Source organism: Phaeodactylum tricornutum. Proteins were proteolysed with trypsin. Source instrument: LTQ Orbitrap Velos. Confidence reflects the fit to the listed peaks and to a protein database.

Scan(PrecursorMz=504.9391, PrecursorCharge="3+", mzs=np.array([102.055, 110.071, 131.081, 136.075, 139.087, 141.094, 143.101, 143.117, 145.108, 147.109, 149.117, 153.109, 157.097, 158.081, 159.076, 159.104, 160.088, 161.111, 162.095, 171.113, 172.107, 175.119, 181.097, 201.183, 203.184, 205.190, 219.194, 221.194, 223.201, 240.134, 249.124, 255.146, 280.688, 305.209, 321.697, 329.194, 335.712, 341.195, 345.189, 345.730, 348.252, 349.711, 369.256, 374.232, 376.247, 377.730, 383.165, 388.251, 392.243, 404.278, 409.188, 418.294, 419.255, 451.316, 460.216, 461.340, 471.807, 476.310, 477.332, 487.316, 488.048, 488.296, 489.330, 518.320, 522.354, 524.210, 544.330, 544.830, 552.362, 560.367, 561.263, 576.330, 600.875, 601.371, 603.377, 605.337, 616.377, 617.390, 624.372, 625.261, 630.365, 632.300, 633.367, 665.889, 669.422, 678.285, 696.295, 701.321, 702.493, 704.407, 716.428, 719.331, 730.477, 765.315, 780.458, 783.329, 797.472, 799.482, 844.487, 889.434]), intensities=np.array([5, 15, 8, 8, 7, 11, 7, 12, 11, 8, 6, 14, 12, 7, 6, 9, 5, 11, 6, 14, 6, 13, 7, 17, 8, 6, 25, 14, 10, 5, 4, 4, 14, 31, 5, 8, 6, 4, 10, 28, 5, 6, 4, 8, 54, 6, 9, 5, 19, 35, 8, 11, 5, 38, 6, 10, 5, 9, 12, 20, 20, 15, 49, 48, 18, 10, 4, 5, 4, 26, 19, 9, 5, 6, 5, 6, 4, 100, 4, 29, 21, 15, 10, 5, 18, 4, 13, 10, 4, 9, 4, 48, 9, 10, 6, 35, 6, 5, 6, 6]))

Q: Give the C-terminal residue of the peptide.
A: R, arginine.

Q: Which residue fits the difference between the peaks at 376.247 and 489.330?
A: The spacing comes out at 113.083. That corresponds to leucine or isoleucine (L/I), residue mass 113.084.

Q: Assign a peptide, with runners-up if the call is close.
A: (itraq8)-ALAGISATDM(ox)SR
Probability correct: 0.99

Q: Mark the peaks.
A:
  175.119 y(1)
  409.188 y(3)
  524.210 y(4)
  625.261 y(5)
  696.295 y(6)
  783.329 y(7)
  376.247 b(1)
  489.330 b(2)
  560.367 b(3)
  617.390 b(4)
  730.477 b(5)
  345.189 y(3)-64
  460.216 y(4)-64
  561.263 y(5)-64
  632.300 y(6)-64
  678.285 y(6)-18
  719.331 y(7)-64
  765.315 y(7)-18
  383.165 y(7)-18^2
  889.434 y(9)-64
  799.482 b(6)-18
  348.252 a(1)
  461.340 a(2)
  305.209 tag ion

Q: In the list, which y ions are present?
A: y1, y3, y4, y5, y6 and y7.

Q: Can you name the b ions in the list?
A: b1, b2, b3, b4 and b5.

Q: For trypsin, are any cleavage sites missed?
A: Zero missed sites.

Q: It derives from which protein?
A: Triosephosphate isomerase (PHATRDRAFT_18228, B7FSQ0), residues 190 to 201.